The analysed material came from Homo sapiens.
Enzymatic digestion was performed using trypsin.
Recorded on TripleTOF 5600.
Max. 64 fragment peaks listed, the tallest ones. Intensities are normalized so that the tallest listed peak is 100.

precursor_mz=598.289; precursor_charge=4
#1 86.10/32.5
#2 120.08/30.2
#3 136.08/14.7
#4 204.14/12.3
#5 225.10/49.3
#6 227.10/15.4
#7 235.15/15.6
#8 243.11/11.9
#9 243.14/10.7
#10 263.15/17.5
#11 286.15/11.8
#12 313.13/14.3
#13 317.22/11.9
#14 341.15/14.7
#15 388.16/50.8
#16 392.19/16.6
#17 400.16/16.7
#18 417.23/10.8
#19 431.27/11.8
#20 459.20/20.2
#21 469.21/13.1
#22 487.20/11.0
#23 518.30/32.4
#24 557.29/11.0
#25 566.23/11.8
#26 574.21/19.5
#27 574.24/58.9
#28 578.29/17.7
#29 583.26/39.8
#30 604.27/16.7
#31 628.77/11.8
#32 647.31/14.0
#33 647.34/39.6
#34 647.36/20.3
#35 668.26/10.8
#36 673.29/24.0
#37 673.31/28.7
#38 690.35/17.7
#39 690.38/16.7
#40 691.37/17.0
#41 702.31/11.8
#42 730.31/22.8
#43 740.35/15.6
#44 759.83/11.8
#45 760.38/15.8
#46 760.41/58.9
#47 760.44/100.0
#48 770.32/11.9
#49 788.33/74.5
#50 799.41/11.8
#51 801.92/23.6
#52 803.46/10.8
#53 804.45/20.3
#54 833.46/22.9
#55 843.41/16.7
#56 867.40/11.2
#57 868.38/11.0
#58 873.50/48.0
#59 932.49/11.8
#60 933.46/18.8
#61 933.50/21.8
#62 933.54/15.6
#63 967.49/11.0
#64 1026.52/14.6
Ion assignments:
  317.22 y3
  431.27 y4
  518.30 y5
  647.34 y6
  760.41 y7
  873.50 y8
  801.92 y14^2+
  225.10 b2
  388.16 b3
  459.20 b4
  673.29 b6
  788.33 b7
  628.77 b11^2+
  770.32 b7-H2O
  341.15 internal PEN
  469.21 internal PENQ
  487.20 internal HYAD
  583.26 internal PENQN
  86.10 L/I immonium
  120.08 F immonium
  136.08 Y immonium
Proposed sequence: SHYADVDPENQNFLLESNLGK (99%)
Modified residues: none; Theoretical neutral mass: 2389.1186 Da; Backbone bonds with an ion: 12 of 20; Protein match: Sodium-coupled neutral amino acid symporter 2 (SLC38A2, Q96QD8); Protein's organism: Homo sapiens; Observed mass: 2389.127 Da